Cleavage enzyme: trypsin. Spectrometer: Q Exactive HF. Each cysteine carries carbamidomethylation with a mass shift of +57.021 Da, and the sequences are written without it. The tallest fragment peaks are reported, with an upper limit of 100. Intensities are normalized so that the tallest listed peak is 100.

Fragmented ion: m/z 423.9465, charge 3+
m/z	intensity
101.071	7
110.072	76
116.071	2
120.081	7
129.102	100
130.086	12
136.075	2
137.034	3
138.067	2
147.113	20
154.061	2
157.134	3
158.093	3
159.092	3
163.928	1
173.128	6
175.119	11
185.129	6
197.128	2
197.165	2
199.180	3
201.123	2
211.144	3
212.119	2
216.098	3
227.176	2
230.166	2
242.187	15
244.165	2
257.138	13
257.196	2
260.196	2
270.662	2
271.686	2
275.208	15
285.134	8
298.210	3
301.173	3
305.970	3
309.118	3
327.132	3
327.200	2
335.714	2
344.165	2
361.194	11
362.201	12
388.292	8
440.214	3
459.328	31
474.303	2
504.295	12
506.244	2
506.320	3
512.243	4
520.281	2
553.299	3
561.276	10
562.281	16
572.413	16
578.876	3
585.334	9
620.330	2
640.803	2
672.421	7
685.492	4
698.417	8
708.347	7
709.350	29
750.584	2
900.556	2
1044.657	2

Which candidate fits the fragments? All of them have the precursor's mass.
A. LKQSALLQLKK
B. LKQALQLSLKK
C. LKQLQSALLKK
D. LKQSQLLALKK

D

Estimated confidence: confident
Ions assigned: {"imm Q": 101.071, "y1-H2O": 129.102, "y1-NH3": 130.086, "y1": 147.113, "y4++": 230.166, "b2": 242.187, "y2-H2O": 257.196, "y2": 275.208, "internal LLA": 298.210, "y3": 388.292, "y4": 459.328, "y5": 572.413, "y10++": 578.876, "b5": 585.334, "y6": 685.492, "b6": 698.417}